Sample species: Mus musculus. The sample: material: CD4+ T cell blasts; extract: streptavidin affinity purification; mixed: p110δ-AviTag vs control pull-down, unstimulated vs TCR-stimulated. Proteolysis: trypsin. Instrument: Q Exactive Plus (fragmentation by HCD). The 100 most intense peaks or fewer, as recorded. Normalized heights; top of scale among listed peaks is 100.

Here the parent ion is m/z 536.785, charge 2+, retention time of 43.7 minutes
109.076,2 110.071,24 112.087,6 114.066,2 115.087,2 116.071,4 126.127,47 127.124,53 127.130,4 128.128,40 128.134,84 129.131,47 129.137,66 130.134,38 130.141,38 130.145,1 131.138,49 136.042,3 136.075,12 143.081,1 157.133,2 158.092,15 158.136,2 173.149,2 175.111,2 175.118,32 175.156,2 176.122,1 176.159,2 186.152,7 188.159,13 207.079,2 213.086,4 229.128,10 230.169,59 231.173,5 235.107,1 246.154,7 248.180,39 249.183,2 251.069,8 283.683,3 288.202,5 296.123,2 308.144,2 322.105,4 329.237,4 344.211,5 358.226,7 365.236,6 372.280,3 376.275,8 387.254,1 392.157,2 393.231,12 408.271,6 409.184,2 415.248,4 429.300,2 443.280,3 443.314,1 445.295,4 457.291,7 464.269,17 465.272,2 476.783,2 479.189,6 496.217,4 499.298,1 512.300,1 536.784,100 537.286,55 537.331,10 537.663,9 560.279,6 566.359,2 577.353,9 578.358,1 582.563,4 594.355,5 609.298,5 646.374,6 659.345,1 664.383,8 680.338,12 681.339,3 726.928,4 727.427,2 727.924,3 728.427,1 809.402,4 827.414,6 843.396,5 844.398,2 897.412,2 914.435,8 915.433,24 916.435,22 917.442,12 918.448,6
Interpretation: [+229.1629]-YAISM[+31.9898]AR [0.90]
Modified residues: a TMT 6/10/11-plex tag on the N-terminus and dioxidation on M5 | Formula: C43[13C]4H78N11[15N]O14S | Calculated monoisotopic mass: 1071.5586 Da | Intensity explained: 73% | Cleavages seen: 6 of 6 | Organism: Mus musculus | Observed mass: 1071.555 Da
Peaks accounted for: 112.087 (Imm-R-NH3), 126.127 (tag reporter), 127.124 (tag reporter), 127.130 (tag reporter), 128.128 (tag reporter), 128.134 (tag reporter), 129.131 (tag reporter), 129.137 (tag reporter), 130.134 (tag reporter), 130.141 (tag reporter), 130.145 (tag reporter), 131.138 (tag reporter), 136.075 (Imm-Y), 158.092 (y1-NH3), 175.118 (y1), 176.122 (y1 iso1), 229.128 (y2-NH3), 230.169 (cleaved tag), 231.173 (cleaved tag iso1), 246.154 (y2), 322.105 (int(SM[+31.9898]A)), 365.236 (a1), 392.157 (y3-NH3), 393.231 (b1), 409.184 (y3), 464.269 (b2), 465.272 (b2 iso1), 479.189 (y4-NH3), 496.217 (y4), 536.784 (p++), 537.286 (p++ iso1), 577.353 (b3), 578.358 (b3 iso1), 609.298 (y5), 646.374 (b4-H2O), 664.383 (b4), 680.338 (y6), 681.339 (y6 iso1), 809.402 (b5-H2O), 827.414 (b5)